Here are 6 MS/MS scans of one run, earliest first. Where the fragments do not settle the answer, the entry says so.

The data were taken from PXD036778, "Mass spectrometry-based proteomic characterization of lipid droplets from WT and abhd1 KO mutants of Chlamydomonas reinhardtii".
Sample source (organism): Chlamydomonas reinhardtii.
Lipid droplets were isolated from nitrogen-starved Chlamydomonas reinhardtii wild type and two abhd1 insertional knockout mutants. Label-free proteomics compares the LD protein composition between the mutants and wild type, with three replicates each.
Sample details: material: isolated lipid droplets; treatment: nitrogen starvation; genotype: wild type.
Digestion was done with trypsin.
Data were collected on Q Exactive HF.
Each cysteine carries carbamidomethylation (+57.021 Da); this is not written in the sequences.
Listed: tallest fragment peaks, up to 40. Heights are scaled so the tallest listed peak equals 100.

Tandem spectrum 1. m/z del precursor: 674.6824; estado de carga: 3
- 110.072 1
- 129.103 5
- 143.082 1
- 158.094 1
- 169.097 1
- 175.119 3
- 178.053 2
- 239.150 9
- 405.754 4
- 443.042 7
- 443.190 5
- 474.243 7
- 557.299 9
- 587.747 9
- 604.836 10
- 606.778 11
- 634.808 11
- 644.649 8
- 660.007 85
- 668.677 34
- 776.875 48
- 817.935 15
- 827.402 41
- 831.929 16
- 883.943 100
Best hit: VRLTPSRPGGGGGGGGGGAGGAGGR (confidence 0.90)
Calculated monoisotopic mass: 2021.0263 Da
Mass error: -0.5 ppm
Identified fragments: y23++ 883.94, y21++ 776.88, y22++ 827.40, prec-H2O+++ 668.68, b21++ 831.93, y18++ 606.78, b2-NH3 239.15, y6 474.24, b7++ 405.75, y1 175.12, y1-NH3 158.09

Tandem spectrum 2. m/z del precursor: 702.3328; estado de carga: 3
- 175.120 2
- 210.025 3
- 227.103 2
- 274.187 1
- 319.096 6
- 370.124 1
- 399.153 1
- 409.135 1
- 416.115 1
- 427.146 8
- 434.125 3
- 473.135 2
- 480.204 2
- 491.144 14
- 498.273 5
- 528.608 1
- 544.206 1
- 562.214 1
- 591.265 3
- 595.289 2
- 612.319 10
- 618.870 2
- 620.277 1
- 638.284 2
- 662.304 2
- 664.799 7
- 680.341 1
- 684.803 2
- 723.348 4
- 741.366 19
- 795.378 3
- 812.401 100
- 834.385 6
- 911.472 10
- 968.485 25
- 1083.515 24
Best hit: AAAAAAAANGSTANGTATAAANCR (confidence 0.60)
Identified fragments: y8 834.39, b7 498.27, b10-NH3 723.35, y5 591.27, y6 662.30, y1 175.12

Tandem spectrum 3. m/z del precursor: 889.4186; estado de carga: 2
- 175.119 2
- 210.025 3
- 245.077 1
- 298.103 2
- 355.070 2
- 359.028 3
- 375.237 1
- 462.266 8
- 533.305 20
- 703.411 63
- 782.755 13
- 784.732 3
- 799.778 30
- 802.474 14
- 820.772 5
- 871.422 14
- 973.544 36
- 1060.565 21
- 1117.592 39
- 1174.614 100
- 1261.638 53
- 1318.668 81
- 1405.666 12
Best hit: EDAGSGSGGSGNVGLASSLR (confidence 0.99)
Calculated monoisotopic mass: 1776.8238 Da
Mass error: -0.7 ppm
Identified fragments: y13 1174.61, y15 1318.67, y7 703.41, y14 1261.64, y12 1117.59, y10 973.54, y11 1060.57, y5 533.31, y8 802.47, y4 462.27, b3-H2O 298.10, y1 175.12, y3 375.24, b2 245.08

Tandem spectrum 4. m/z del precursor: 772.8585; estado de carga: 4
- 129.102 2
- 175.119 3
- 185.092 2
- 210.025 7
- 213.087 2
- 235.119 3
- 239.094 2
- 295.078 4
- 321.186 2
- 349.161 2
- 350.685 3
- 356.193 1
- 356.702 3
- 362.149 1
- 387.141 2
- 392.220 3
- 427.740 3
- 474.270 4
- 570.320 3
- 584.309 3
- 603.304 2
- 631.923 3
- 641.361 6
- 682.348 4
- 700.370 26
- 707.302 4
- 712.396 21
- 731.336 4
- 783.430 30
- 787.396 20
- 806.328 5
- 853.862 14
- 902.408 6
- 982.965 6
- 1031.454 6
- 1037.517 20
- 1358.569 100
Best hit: KAPTTAAAAAAAEEQPHNPDDEDSPEALDR (confidence 0.90)
Calculated monoisotopic mass: 3087.4017 Da
Mass error: +1.0 ppm
Identified fragments: y12 1358.57, b9 783.43, y6 700.37, b8 712.40, y7 787.40, y15++ 853.86, y9 1031.45, y8 902.41, b7 641.36, y6-H2O 682.35, y4 474.27, b8++ 356.70, y6++ 350.69, b9++ 392.22, y1 175.12, b10++ 427.74, PH internal 235.12, b6 570.32, PHN internal 349.16, y5 603.30, PD internal 213.09, b7++ 321.19, SP internal 185.09

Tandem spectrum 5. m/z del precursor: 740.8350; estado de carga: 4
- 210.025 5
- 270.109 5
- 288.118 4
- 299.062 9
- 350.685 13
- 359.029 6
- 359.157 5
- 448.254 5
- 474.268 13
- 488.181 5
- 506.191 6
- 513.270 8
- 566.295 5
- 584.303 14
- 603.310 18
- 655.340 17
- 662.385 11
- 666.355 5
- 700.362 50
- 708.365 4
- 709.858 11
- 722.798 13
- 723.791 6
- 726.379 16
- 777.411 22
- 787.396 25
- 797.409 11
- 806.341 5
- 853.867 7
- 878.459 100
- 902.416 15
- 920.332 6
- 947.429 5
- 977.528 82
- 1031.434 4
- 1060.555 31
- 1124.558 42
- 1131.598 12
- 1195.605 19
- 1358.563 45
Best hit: APTTAAAAAAAEEQPHNPDDEDSPEALDR (confidence 0.90)
Calculated monoisotopic mass: 2959.3068 Da
Mass error: +1.4 ppm
Identified fragments: y6 700.36, y12 1358.56, y7 787.40, y5 603.31, b8 655.34, b9 726.38, y8 902.42, b7 584.30, y4 474.27, y6++ 350.69, b10 797.41, b6 513.27, y15++ 853.87, b7-H2O 566.30, b9-H2O 708.37

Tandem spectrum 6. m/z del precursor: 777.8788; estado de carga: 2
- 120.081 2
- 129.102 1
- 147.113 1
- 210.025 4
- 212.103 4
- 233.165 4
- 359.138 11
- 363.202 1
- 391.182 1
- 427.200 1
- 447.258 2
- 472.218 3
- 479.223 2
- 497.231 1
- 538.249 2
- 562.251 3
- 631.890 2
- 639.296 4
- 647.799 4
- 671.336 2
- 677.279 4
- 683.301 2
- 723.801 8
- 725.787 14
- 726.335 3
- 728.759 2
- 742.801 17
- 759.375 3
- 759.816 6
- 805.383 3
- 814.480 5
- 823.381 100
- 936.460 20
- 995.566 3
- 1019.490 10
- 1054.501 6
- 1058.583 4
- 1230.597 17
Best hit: LFPNM[+15.9949]LPSTFEDK (confidence 0.99)
Calculated monoisotopic mass: 1553.7436 Da
Mass error: -0.3 ppm
Identified fragments: y7 823.38, y8 936.46, y11-CH4SO 1230.60, PNM[+15.9949] internal 359.14, PN internal 212.10, y11++ 647.80, a2 233.17, y5 639.30, PSTFED internal 677.28, PSTFE internal 562.25, PNM[+15.9949]L internal 472.22, y6 726.34, y4 538.25, F immonium 120.08, y1 147.11, y1-H2O 129.10, y3 391.18